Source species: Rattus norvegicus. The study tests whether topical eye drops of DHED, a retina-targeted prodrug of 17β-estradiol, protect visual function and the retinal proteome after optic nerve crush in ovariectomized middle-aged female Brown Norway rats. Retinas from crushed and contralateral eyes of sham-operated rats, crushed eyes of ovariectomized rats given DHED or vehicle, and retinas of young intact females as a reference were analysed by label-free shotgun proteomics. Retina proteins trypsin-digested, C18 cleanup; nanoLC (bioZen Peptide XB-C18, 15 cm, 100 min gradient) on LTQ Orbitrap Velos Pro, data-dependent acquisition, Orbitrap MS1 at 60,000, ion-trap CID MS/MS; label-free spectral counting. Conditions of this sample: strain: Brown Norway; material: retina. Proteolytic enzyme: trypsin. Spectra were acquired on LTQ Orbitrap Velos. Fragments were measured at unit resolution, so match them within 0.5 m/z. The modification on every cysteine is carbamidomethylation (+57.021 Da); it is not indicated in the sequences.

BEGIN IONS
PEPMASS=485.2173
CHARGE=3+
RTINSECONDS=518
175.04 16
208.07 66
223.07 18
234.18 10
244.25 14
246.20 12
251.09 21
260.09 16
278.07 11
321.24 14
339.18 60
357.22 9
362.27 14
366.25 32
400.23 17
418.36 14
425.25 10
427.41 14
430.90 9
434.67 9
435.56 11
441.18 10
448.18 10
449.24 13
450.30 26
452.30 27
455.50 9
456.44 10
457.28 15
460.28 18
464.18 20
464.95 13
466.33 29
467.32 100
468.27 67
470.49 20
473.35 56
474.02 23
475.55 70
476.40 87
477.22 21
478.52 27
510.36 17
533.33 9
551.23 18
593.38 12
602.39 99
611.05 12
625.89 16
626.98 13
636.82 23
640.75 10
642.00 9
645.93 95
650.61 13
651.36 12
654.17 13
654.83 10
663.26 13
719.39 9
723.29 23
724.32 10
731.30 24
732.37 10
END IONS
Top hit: YSGKDGN(deam)SCHLSK, 95%
Modifications: deamidation on N7
Monoisotopic mass: 1452.6303 Da
Precursor error: -0.2 ppm
Bonds covered: 5 of 12
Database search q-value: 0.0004
Precursor neutral mass: 1452.630 Da
Peak annotations: 602.39 y11++, 645.93 y12++, 366.25 y6++, 452.30 y8++, 731.30 y6+, 723.29 b7+, 251.09 b2+, 223.07 a2+, 551.23 b5+, 362.27 b7++, 611.05 b11++, 732.37 y6+ 13C, 724.32 b7+ 13C, 234.18 y2+